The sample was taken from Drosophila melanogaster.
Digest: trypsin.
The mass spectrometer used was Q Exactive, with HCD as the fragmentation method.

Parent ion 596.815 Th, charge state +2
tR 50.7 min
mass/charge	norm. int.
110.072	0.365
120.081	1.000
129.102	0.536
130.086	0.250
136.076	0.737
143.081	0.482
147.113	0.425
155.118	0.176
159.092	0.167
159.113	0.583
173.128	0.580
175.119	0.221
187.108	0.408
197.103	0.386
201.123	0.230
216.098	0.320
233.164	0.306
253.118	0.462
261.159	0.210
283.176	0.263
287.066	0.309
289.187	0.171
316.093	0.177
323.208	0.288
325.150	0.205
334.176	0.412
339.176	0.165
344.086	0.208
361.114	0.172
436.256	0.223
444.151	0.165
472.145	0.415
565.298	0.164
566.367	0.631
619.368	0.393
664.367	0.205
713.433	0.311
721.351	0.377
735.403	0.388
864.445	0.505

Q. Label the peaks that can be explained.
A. y1+ +K at 147.113, y3+ +AA at 289.187, y4+ +F at 436.256, y5+ +E at 565.298, y6+ +V at 664.367, y7+ +A at 735.403, y8+ +E at 864.445, b3+ +AGS at 216.098, y1-H2O+ at 129.102, y1-NH3+ at 130.086, y2-NH3+ at 201.123, F immonium at 120.081

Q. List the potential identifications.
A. AGSIEAVEFAAK 0.99

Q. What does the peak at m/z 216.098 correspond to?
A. The ion observed at m/z 216.098 is b3+. It represents the first 3 residues (AGS), charge 1+.